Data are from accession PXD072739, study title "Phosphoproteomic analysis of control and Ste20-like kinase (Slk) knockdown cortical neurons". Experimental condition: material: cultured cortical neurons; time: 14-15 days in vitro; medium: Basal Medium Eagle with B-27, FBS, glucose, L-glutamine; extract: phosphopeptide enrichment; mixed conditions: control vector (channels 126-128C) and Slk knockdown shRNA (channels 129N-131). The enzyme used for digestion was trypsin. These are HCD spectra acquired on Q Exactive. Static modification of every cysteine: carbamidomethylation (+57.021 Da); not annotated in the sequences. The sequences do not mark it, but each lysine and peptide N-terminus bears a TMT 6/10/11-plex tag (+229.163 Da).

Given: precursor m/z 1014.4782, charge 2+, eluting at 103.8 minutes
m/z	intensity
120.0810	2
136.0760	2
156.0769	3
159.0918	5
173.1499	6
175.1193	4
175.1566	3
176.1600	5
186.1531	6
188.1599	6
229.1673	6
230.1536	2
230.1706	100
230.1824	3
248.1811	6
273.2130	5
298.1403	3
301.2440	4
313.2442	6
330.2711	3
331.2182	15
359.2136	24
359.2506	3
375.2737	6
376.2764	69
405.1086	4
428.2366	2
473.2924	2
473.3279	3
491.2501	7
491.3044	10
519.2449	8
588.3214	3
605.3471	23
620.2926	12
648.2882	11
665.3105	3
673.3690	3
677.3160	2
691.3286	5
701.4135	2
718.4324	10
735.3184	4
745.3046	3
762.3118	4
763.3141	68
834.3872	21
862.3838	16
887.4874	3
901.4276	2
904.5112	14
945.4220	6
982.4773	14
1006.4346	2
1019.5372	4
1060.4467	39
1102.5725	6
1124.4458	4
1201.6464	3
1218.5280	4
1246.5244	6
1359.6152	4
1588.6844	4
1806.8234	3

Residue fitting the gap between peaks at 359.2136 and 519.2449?
Gap of 160.0313 observed, consistent with residue mass 160.0306 for cysteine (C) with carbamidomethylation.

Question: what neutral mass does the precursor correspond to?
With 1.00728 as the proton mass, (m/z − 1.00728) × 2 = 2026.942 Da.

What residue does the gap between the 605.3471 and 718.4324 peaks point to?
For a gap of 113.0853, the match is leucine or isoleucine (L/I), with residue mass 113.0841.

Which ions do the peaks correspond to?
376.2764,y1 +K
491.3044,y2 +D
605.3471,y3 +N
718.4324,y4 +I
904.5112,y5 +W
1019.5372,y6 +D
359.2136,b1 +E
519.2449,b2 +C
648.2882,b3 +E
763.3141,b4 +D
862.3838,b5 +V
1124.4458,b7 +M[Oxidation]D
359.2506,y1-17
473.2924,y2-18
588.3214,y3-17
887.4874,y5-17
1102.5725,y7-64
1201.6464,y8-64
745.3046,b4-18
945.4220,b6-64
1060.4467,b7-64
1246.5244,b8-64
1359.6152,b9-64
1588.6844,b11-64
331.2182,a1
491.2501,a2
620.2926,a3
735.3184,a4
834.3872,a5
982.4773,prec-64^2
405.1086,internal CED
159.0918,immonium W
230.1706,cleaved tag

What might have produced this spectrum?
ECEDVM[Oxidation]DWINDK - 0.99

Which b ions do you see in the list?
b1, b2, b3, b4, b5 and b7.

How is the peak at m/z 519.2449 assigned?
The ion b2 accounts for m/z 519.2449: the first 2 residues (EC), charge 1+.